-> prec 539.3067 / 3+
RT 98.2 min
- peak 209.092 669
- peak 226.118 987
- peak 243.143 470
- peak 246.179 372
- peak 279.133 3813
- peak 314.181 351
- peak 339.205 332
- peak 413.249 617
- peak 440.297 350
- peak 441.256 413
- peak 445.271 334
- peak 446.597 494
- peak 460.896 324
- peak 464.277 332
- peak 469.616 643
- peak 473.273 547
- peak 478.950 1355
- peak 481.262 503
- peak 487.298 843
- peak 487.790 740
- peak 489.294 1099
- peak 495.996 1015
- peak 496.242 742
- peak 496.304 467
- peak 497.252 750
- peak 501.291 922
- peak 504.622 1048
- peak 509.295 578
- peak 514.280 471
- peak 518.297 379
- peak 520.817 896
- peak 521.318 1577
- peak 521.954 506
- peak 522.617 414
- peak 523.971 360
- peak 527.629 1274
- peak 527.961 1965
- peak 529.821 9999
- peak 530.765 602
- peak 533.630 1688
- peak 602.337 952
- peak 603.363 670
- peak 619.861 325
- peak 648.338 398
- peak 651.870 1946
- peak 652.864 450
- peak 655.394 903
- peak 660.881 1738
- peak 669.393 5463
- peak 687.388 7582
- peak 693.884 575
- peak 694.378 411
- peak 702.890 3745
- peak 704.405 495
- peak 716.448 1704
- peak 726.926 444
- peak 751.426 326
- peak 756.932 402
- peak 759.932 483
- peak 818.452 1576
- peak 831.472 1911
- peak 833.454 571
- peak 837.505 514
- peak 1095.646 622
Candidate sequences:
* NKAVWAKGIRNVPY (99%)
Modified residues: none; Formula: C75H118N22O18; Mass error: -0.7 ppm; Share of listed intensity explained: 40%; Bond coverage: 9 of 13; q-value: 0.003; From protein: Large ribosomal subunit protein eL31 (RPL31, P62899); Protein positions: 69-82; Taxon: Homo sapiens
Peak labels:
- peak 209.092 669 (none)
- peak 226.118 987 (b2-17)
- peak 243.143 470 (b2)
- peak 246.179 372 (none)
- peak 279.133 3813 (y2)
- peak 314.181 351 (b3)
- peak 339.205 332 (none)
- peak 413.249 617 (b4)
- peak 440.297 350 (none)
- peak 441.256 413 (GIRN internal)
- peak 445.271 334 (none)
- peak 446.597 494 (none)
- peak 460.896 324 (none)
- peak 464.277 332 (none)
- peak 469.616 643 (none)
- peak 473.273 547 (none)
- peak 478.950 1355 (none)
- peak 481.262 503 (none)
- peak 487.298 843 (none)
- peak 487.790 740 (none)
- peak 489.294 1099 (none)
- peak 495.996 1015 (none)
- peak 496.242 742 (none)
- peak 496.304 467 (none)
- peak 497.252 750 (none)
- peak 501.291 922 (y13(3+))
- peak 504.622 1048 (none)
- peak 509.295 578 (y9(2+))
- peak 514.280 471 (none)
- peak 518.297 379 (none)
- peak 520.817 896 (none)
- peak 521.318 1577 (none)
- peak 521.954 506 (none)
- peak 522.617 414 (none)
- peak 523.971 360 (none)
- peak 527.629 1274 (none)
- peak 527.961 1965 (none)
- peak 529.821 9999 (none)
- peak 530.765 602 (none)
- peak 533.630 1688 (prec-17(3+))
- peak 602.337 952 (y10(2+))
- peak 603.363 670 (none)
- peak 619.861 325 (b11(2+))
- peak 648.338 398 (y5)
- peak 651.870 1946 (y11(2+))
- peak 652.864 450 (none)
- peak 655.394 903 (none)
- peak 660.881 1738 (b12-17(2+))
- peak 669.393 5463 (b12(2+))
- peak 687.388 7582 (y12(2+))
- peak 693.884 575 (none)
- peak 694.378 411 (none)
- peak 702.890 3745 (none)
- peak 704.405 495 (none)
- peak 716.448 1704 (none)
- peak 726.926 444 (none)
- peak 751.426 326 (y13(2+))
- peak 756.932 402 (none)
- peak 759.932 483 (none)
- peak 818.452 1576 (y7)
- peak 831.472 1911 (none)
- peak 833.454 571 (none)
- peak 837.505 514 (none)
- peak 1095.646 622 (none)

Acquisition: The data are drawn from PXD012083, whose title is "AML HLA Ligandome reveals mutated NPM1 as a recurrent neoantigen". Derived from Homo sapiens. Recorded for this sample: material: peripheral blood mononuclear cells; clinical group: acute myeloid leukemia; extract: HLA-bound peptides (immunoprecipitation). The spectra come from peptides that were not subjected to protease digestion. Fragmentation mode: CID.